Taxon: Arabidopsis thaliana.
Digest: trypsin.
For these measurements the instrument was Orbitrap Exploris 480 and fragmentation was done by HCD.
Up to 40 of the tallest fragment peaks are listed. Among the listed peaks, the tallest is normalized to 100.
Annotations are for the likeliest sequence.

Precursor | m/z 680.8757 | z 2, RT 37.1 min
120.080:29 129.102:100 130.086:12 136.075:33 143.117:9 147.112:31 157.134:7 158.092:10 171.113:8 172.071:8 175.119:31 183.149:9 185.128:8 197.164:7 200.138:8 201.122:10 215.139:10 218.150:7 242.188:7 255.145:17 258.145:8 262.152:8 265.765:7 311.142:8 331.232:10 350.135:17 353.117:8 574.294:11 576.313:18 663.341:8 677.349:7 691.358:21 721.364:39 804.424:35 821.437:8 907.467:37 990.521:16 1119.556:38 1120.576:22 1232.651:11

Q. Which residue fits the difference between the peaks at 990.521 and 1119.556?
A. Measured gap 129.035 versus residue mass 129.043: a match to glutamate (E).

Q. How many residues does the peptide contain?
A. 13 residues long.

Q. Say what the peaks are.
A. 158.092 is y1-NH3, 175.119 is y1, 242.188 is b2, 258.145 is VTG internal, 576.313 is y6, 804.424 is y8, 990.521 is y10, 1119.556 is y11, 1232.651 is y12

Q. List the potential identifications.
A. KIESVIDSVTGGR (99%)

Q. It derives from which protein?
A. Mannosylglycoprotein endo-beta-mannosidase (EBM, Q75W54), residues 329 to 341; it is shared, with other genes numbering 2.